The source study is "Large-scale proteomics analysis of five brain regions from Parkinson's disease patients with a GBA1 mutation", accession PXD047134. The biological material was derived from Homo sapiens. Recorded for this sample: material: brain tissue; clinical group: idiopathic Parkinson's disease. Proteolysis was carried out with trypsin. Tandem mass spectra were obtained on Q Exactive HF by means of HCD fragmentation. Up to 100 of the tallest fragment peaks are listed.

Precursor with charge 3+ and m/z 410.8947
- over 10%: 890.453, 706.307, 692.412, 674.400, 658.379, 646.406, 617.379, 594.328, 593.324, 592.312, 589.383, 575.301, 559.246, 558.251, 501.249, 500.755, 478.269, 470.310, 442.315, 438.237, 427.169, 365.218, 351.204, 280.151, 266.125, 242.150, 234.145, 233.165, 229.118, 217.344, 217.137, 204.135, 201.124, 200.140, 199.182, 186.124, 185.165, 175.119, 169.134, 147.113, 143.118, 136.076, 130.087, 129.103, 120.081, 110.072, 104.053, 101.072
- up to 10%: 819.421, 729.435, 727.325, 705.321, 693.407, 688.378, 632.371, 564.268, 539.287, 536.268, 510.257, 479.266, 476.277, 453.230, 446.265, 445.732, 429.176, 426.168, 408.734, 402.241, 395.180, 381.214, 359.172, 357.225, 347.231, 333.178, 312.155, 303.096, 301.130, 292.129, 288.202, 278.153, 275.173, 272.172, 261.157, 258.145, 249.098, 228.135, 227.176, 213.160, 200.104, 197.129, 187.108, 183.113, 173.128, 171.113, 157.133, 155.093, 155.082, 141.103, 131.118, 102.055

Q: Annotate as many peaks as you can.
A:
  101.07 imm Q
  104.05 imm M
  110.07 imm H
  129.10 y1-H2O
  130.09 y1-NH3
  136.08 imm Y
  147.11 y1
  185.17 a2
  213.16 b2
  258.15 y2-NH3
  275.17 y2
  438.24 y3
  445.73 y7++
  453.23 int(AMLH)
  501.25 y8-NH3++
  575.30 y4
  688.38 y5
  819.42 y6
  890.45 y7

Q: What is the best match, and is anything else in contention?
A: VLQAMLHYQK - very high, 99%

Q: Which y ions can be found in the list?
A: y1, y2, y3, y4, y5, y6 and y7.

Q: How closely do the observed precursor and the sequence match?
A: The calculated m/z is 410.8936, so the error is +2.6 ppm.

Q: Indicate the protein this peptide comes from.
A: Disheveled-associated activator of morphogenesis 1 (DAAM1, Q9Y4D1), residues 240 to 249.